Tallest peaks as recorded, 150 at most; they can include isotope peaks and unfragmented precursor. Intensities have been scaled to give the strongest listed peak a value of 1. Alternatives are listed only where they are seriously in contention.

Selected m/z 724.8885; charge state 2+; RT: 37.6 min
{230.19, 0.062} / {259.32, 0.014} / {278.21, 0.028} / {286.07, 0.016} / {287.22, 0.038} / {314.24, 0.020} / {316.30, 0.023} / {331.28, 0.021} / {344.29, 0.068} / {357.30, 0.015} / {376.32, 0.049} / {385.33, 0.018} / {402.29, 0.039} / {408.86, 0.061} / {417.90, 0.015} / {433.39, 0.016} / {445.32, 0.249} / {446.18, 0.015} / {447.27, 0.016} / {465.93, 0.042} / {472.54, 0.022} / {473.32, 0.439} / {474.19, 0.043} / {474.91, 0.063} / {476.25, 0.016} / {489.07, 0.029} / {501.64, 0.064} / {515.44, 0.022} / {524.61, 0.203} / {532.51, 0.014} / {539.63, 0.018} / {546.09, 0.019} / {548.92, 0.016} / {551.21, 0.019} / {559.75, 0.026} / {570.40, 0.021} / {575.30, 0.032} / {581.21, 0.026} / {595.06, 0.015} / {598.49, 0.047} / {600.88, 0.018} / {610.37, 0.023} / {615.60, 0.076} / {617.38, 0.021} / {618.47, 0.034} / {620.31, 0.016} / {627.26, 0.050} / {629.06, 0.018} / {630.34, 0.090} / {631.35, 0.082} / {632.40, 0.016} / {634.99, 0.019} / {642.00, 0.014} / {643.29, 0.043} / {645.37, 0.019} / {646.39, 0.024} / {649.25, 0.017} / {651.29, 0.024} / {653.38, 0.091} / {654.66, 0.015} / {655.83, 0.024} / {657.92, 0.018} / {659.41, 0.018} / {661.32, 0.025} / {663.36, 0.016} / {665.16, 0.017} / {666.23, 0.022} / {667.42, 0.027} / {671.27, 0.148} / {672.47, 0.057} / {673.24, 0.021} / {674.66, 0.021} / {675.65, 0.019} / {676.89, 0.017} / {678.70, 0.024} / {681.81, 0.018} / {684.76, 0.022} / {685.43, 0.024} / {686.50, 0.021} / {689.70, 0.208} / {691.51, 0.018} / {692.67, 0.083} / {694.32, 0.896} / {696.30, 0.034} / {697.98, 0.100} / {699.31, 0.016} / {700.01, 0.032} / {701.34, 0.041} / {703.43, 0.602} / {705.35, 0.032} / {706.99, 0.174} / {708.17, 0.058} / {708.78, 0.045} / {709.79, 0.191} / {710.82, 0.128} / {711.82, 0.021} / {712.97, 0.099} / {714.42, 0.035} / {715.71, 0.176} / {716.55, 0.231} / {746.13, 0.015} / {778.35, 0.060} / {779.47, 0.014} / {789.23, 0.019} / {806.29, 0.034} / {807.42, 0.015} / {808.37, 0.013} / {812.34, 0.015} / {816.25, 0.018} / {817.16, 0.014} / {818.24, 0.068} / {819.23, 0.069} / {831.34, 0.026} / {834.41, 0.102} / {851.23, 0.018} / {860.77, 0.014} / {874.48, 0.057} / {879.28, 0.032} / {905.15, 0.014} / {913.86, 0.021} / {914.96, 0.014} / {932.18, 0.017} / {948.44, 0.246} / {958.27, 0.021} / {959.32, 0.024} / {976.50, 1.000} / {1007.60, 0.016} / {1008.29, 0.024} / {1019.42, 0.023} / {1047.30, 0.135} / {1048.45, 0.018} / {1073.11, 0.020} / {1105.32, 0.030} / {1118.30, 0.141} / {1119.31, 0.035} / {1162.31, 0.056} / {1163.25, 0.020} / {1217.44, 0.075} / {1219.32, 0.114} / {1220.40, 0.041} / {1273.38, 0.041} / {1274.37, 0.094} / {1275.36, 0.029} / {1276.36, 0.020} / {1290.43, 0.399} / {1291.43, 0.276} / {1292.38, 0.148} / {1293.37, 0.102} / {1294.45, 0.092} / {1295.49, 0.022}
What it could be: {"[TMT6plex]-GGEPTYNVAVGR": "near certain, 99%"}
Modifications: a TMT 6/10/11-plex tag on the N-terminus | Chemical formula: C60[13C]4H102N17[15N]O20 | Theoretical neutral mass: 1447.7622 Da | Precursor mass error: +0.1 ppm | From protein: Profilin-2 (PFN2, P35080) | Location: 94-105 | Species: Homo sapiens | Precursor neutral mass: 1447.762 Da | Cleavage: one end was not made by the enzyme | Order not fixed by the main ion series: none
Peak identities: 976.50 y9+, 473.32 b3+, 445.32 a3+, 948.44 b7+, 715.71 p-H2O++, 671.27 b5+, 1118.30 b9+, 1047.30 b8+, 834.41 b6+, 1274.37 b11+, 653.38 b5-H2O+, 1217.44 b10+, 344.29 b2+, 778.35 y7+, 474.19 b3+ isotope, 643.29 a5+, 402.29 y4+, 287.22 b1+, 1119.31 b9+ isotope, 1275.36 b11+ isotope, 316.30 a2+, 570.40 b4+, 331.28 y3+, 1048.45 b8+ isotope, 779.47 y7+ isotope

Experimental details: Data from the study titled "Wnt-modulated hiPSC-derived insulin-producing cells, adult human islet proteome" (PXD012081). Origin (species): Homo sapiens. The enzyme used for digestion was trypsin. Instrument: Orbitrap Fusion, CID. MS2 resolution: low (0.5 m/z tolerance).